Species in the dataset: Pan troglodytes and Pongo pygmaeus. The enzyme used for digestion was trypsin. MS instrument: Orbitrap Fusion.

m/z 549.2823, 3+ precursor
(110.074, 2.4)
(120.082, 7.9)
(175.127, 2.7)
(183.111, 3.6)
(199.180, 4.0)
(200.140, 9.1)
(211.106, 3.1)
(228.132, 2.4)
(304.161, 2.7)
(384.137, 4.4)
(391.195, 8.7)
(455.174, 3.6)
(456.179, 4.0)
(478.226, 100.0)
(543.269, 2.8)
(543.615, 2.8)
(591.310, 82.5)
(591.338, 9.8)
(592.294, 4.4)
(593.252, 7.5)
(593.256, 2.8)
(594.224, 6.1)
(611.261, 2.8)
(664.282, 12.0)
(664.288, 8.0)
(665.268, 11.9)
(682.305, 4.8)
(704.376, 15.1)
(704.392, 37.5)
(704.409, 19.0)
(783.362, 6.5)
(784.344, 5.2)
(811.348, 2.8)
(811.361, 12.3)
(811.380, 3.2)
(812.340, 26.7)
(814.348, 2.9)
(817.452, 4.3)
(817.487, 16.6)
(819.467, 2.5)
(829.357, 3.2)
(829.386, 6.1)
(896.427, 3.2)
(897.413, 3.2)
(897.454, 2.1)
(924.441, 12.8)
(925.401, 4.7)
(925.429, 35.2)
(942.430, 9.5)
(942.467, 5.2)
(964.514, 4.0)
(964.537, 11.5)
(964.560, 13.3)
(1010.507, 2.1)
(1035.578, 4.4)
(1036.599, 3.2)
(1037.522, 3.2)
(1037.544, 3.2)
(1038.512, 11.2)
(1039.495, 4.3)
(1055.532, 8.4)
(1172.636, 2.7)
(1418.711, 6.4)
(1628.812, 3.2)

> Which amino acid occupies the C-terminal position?
Residue: arginine (R).

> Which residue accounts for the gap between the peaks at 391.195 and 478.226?
Here the gap is 87.031, a match for serine (S) with its residue mass of 87.032.

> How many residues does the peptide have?
14 residues long.

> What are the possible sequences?
QVMDHAFLLLSSER
Conf.: almost certain

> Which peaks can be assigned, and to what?
110.074 Imm-H, 120.082 Imm-F, 200.140 a2, 211.106 b2-NH3, 228.132 b2, 304.161 y2, 384.137 int(MDH), 391.195 y3, 455.174 int(MDHA), 478.226 y4, 543.615 precursor-NH3^3, 591.310 y5, 593.252 b5-H2O, 594.224 b5-NH3, 611.261 b5, 664.288 b6-H2O, 665.268 b6-NH3, 682.305 b6, 704.392 y6, 811.361 b7-H2O, 812.340 b7-NH3, 817.487 y7, 829.357 b7, 924.441 b8-H2O, 925.429 b8-NH3, 942.467 b8, 964.537 y8, 1035.578 y9, 1037.522 b9-H2O, 1038.512 b9-NH3, 1055.532 b9, 1172.636 y10, 1418.711 y12

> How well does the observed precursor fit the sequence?
-2.6 ppm, based on a calculated m/z of 549.2837.